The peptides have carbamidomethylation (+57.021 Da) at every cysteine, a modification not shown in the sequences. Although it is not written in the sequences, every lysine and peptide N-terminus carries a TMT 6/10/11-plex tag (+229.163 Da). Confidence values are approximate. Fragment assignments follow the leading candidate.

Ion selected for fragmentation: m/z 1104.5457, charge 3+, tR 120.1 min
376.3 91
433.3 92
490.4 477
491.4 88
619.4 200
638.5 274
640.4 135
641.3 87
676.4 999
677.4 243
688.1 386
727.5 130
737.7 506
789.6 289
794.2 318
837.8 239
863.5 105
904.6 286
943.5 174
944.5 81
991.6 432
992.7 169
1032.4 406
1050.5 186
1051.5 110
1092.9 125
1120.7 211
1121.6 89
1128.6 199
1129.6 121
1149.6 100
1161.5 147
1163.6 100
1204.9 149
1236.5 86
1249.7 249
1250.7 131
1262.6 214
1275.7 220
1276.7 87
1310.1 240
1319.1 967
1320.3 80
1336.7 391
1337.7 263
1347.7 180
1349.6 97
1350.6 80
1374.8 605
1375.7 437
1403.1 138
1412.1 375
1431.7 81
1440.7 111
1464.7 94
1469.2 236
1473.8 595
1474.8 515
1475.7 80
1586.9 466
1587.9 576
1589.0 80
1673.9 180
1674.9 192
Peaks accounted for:
ion	m/z
y1	376.3
y2	433.3
y3	490.4
y3 iso1	491.4
y4	619.4
b10^2+	638.5
b4	640.4
y5	676.4
y5 iso1	677.4
b11^2+	688.1
b5	727.5
y6	789.6
b13^2+	794.2
b14^2+	837.8
y15^2+	863.5
y7	904.6
b7	943.5
b7 iso1	944.5
y8	991.6
y8 iso1	992.7
b18^2+	1032.4
y19^2+	1092.9
y9	1120.7
y9 iso1	1121.6
b9	1128.6
b9 iso1	1129.6
b20^2+	1161.5
b21^2+	1204.9
y10	1249.7
y10 iso1	1250.7
b10	1275.7
b10 iso1	1276.7
y11	1336.7
y11 iso1	1337.7
b11	1374.8
b11 iso1	1375.7
b25^2+	1412.1
b26^2+	1440.7
y12	1464.7
b27^2+	1469.2
b12	1473.8
b12 iso1	1474.8
b13	1586.9
b14	1673.9
b14 iso1	1674.9
First choice: PNQASSEGQFVVLSSSQSEESDLGEGGK, probability 0.99
Modifications: only the fixed ones
Formula: C133[13C]8H225N35[15N]2O54
Calculated mass: 3310.6207 Da
Precursor error: -1.6 ppm
Matched intensity: 75%
Cleavages seen: 21 of 27
Taxon: Homo sapiens
Precursor neutral mass: 3310.615 Da
Order taken from the database: P1-A4, S6-E7, G8-Q9

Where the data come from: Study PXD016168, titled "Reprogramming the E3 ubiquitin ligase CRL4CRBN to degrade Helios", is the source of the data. Biological source: Homo sapiens. The study develops small-molecule molecular glues that reprogram the CRL4-CRBN E3 ligase to degrade the Treg transcription factor Helios. Global proteomics in Jurkat cells treated with DMSO (triplicate) or 1 µM of compound ALV1 or ALV2 for 4 hours assesses degradation selectivity, with all conditions multiplexed in one TMT 11-plex pool analysed as 24 fractions. Sample details: run type: fraction series; strain: Jurkat; material: cells; health: T-cell acute lymphoblastic leukemia cell line; time: 4 hours; tmt channels: vehicle (DMSO) x3, ALV1 1 µM, ALV2 1 µM; fraction: 24. Protein digestion was performed with trypsin. Fragmentation was carried out by CID, with Orbitrap Fusion Lumos as the instrument. Expect fragment mass errors of up to 0.5 m/z.